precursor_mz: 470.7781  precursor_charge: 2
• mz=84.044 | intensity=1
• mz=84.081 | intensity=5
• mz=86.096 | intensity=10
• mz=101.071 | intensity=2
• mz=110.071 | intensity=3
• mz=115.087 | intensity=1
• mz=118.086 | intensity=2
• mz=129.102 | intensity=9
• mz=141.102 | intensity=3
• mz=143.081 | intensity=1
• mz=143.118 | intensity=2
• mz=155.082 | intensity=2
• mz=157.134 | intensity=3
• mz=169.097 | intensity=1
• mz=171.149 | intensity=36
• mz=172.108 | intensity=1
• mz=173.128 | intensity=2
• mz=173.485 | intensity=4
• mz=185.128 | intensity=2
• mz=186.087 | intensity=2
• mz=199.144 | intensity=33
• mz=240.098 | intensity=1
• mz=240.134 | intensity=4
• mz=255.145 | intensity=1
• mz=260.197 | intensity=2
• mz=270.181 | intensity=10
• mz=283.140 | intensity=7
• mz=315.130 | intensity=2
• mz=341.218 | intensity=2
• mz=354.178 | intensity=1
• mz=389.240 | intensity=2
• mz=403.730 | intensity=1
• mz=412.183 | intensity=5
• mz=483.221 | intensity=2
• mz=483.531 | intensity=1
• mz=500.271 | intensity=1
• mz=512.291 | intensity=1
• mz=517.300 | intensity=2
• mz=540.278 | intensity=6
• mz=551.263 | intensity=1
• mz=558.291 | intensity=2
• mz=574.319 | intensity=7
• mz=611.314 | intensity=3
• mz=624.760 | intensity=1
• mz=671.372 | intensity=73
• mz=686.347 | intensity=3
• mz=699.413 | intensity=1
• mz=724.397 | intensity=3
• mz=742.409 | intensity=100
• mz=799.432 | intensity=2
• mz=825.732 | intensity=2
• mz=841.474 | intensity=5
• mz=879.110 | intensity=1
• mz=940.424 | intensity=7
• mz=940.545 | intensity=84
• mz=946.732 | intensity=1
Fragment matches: 260.197: y2 +KI; 389.240: y3 +E; 517.300: y4 +Q; 574.319: y5 +G; 671.372: y6 +P; 742.409: y7 +A; 841.474: y8 +V; 199.144: b2 +VV; 270.181: b3 +A; 500.271: y4-17; 724.397: y7-18; 171.149: a2; 940.545: parent; 141.102: int AP-28; 155.082: int PG; 169.097: int AP; 186.087: int GQ; 283.140: int PGQ; 315.130: int GQE; 354.178: int APGQ; 412.183: int PGQE; 540.278: int PGQEK; 84.044: imm. E-18; 84.081: imm. K-17; 86.096: imm. L/I; 101.071: imm. Q
Best candidate: VVAPGQEKI (confidence 99%)
Formula: C42H73N11O13; Precursor error: +2.9 ppm; Matched intensity: 85%; From protein: Probable ATP-dependent RNA helicase DHX37 (DHX37, Q8IY37); Protein's organism: Homo sapiens; Order taken from the database: K8-I9

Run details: Biological source: Homo sapiens. Sample conditions: run type: fraction series; strain: SK-N-MC expressing HLA-A*02:01; material: cells; health: Ewing sarcoma; treatment: untreated; extract: HLA class I peptides (bb7.2 immunoprecipitation); fraction: 2. The peptides went into the measurement without being digested by a protease. For these measurements the instrument was Orbitrap Fusion.